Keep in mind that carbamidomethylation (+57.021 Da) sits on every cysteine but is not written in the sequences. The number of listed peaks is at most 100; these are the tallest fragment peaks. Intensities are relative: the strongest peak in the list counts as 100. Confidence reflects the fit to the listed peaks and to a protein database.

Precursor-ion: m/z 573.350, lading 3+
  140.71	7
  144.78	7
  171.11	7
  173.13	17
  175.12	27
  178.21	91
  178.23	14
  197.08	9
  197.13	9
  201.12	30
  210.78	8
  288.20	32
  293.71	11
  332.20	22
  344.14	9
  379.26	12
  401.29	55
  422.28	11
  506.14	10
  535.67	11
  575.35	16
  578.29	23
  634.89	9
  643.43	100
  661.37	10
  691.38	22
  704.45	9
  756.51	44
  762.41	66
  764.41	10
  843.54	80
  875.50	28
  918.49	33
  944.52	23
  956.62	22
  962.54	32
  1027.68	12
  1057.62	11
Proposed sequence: TPLHEIALSIK(gg)LLR - 99%
Theoretical neutral mass: 1717.0250 Da
Explained intensity: 66%
Backbone bonds with an ion: 9 of 13
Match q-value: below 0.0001
From protein: ATP-dependent RNA helicase A (DHX9, Q08211)
Protein positions: 796-809
Taxon: Homo sapiens
Measured neutral mass: 1717.028 Da
Order not shown by the fragments: T1-E5
Peaks accounted for:
* 171.11 = a2
* 173.13 = internal LS-CO
* 175.12 = y1
* 201.12 = internal LS
* 288.20 = y2
* 401.29 = y3
* 422.28 = y6²⁺
* 578.29 = b5
* 643.43 = y4
* 661.37 = internal PLHEIA
* 691.38 = b6
* 756.51 = y5
* 762.41 = b7
* 843.54 = y6
* 875.50 = b8
* 944.52 = b9-H2O
* 956.62 = y7
* 962.54 = b9

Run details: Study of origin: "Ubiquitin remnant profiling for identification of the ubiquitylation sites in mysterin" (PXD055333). In terms of species, the sample is from Homo sapiens. Experimental condition: strain: HEK293T; material: cells; genotype: mysterin RING finger and ATPase mutant (H4014N/K2426A/K2775A) overexpression; extract: K-ε-GG ubiquitin remnant peptide enrichment. Peptides were produced with trypsin as the protease. Instrument and fragmentation method: Orbitrap Fusion Lumos, HCD.